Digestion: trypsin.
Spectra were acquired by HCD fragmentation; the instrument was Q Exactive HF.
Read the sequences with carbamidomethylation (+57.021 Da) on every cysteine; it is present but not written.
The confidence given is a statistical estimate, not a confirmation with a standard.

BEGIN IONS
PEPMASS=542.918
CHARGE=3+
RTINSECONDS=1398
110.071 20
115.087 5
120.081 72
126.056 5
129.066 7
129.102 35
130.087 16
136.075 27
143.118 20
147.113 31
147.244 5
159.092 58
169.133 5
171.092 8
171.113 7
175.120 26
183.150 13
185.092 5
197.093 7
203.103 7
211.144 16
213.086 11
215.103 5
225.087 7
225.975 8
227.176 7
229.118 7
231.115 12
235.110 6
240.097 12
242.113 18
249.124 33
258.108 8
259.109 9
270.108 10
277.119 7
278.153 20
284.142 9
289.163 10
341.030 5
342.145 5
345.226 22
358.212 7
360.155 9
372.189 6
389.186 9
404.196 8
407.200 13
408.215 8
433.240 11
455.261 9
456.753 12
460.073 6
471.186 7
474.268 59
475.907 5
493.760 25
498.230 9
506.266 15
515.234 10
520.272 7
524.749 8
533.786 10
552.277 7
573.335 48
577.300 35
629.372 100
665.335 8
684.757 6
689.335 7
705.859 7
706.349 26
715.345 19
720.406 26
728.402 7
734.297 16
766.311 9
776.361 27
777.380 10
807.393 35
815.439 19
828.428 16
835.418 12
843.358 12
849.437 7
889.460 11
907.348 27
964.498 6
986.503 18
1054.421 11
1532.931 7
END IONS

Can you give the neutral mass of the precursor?
From (m/z − 1.00728) × 3 we get 1625.732 Da.

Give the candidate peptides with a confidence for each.
KDQGSM[+15.9949]EDFVEGLR
Reliability: almost certain, 99%
Other candidates: n/a

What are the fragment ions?
175.120 = y1+ +R | 345.226 = y3+ +GL | 474.268 = y4+ +E | 573.335 = y5+ +V | 720.406 = y6+ +F | 372.189 = b3+ +KDQ | 907.348 = b8+ | 1054.421 = b9+ +F | 498.230 = b5-H2O+ | 120.081 = imm. F

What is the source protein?
EF-hand domain-containing protein (F2P81_011607, A0A6A4SUE6), residues 126 to 139; the same sequence is also encoded elsewhere (other genes: 2).